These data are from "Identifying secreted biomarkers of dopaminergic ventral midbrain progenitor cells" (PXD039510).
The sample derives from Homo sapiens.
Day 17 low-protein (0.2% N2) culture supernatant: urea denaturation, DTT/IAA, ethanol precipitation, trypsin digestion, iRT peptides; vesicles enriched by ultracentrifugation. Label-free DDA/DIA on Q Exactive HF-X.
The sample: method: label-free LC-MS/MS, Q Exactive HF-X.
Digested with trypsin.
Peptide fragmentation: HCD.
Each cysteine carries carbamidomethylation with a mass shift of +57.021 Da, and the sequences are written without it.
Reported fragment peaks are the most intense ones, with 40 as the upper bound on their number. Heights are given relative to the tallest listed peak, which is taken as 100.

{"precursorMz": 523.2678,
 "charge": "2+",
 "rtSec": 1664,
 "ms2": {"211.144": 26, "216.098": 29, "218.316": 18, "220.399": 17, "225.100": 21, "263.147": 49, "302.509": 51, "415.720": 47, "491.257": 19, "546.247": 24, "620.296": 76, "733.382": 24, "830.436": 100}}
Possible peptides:
1. TNPIETSGAR (90%)
Monoisotopic mass: 1044.5200 Da
Share of listed intensity explained: 64%
Backbone bonds with an ion: 4 of 9
Measured neutral mass: 1044.521 Da
Order not shown by the fragments: T1-N2, T6-R10
Fragment assignments: 830.436 y8; 620.296 y6; 415.720 y8++; 216.098 b2; 211.144 internal PI; 733.382 y7; 491.257 y5